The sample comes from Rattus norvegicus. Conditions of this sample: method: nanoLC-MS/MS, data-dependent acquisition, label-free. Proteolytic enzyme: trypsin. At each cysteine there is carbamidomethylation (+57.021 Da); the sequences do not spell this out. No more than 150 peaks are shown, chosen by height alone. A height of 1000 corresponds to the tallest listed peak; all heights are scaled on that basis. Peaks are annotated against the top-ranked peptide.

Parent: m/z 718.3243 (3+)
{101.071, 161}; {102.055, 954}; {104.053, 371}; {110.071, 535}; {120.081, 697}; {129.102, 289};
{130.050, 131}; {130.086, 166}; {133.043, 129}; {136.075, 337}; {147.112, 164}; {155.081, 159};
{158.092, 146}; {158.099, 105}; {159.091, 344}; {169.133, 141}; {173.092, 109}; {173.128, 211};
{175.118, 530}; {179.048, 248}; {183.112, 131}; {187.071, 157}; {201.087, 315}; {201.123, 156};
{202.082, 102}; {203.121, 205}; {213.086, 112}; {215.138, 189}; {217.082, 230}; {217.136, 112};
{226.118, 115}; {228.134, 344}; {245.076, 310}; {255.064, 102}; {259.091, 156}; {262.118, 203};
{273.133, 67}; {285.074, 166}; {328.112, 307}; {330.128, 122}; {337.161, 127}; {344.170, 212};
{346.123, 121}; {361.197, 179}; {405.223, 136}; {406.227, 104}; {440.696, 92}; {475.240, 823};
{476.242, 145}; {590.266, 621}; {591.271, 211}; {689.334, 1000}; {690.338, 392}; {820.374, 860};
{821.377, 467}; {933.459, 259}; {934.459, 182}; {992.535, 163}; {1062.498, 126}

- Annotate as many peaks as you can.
  175.118 = y(1) +R; 361.197 = y(2) +W; 475.240 = y(3) +N; 590.266 = y(4) +D; 689.334 = y(5) +V; 820.374 = y(6) +M; 933.459 = y(7) +L; 1062.498 = y(8) +E; 228.134 = b(2) +LN; 158.092 = y(1)-NH3; 344.170 = y(2)-NH3; 173.092 = int(EA-CO); 187.071 = int(EG); 201.087 = int(EA); 202.082 = int(NS); 217.082 = int(SE); 259.091 = int(EE); 262.118 = int(NF); 330.128 = int(EAE); 102.055 = imm. E; 104.053 = imm. M; 120.081 = imm. F; 159.091 = imm. W; 476.242 = y(3) iso1; 591.271 = y(4) iso1; 690.338 = y(5) iso1; 821.377 = y(6) iso1; 934.459 = y(7) iso1

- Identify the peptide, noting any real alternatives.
  LNFNSEGEAEELMVDNWR (secure, 99%)

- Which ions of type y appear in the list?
  y1, y2, y3, y4, y5, y6, y7 and y8.

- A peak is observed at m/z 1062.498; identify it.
  The signal at m/z 1062.498 is annotated y(8): the last 8 residues (ELMVDNWR), charge 1+.

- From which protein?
  Carbonic anhydrase 2 (Ca2, P27139), residues 228 to 245.

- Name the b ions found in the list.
  b2.